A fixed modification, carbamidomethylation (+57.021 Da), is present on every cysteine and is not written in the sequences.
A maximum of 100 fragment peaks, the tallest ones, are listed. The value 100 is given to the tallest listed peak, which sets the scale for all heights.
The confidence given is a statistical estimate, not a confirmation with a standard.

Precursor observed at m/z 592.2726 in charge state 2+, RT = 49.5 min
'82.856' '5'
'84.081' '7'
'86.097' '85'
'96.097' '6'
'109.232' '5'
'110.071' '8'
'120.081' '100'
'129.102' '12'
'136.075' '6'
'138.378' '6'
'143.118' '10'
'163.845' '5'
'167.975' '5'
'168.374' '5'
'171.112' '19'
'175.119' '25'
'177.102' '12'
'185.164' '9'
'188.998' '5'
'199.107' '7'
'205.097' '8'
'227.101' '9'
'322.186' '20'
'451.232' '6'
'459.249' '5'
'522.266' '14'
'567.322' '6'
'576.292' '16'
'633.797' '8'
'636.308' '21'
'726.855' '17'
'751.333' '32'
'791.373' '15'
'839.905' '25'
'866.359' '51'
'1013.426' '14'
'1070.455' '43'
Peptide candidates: {"LGFDDNAEFR": 0.99}
Formula: C52H74N14O18; Monoisotopic mass: 1182.5306 Da; Intensity explained: 71%; Bond coverage: 9 of 9; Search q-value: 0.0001; Species: Aspergillus brasiliensis; Neutral mass: 1182.531 Da; Order taken from the database: none
Fragment matches: 175.119 = y1, 322.186 = y2, 451.232 = y3, 522.266 = y4, 636.308 = y5, 751.333 = y6, 866.359 = y7, 1013.426 = y8, 1070.455 = y9, 171.112 = b2, 143.118 = a2, 177.102 = int. GF-28, 205.097 = int. GF, 86.097 = imm. L/I, 120.081 = imm. F

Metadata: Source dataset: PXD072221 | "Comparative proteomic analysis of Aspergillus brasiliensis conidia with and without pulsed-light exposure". The sample analysed here came from Aspergillus brasiliensis CBS 101740. Sample details: strain: CBS 101740; material: conidia; treatment: untreated control; dose: 0 J/cm2. Enzymatic digestion was performed using trypsin. Instrument for these spectra: Q Exactive HF.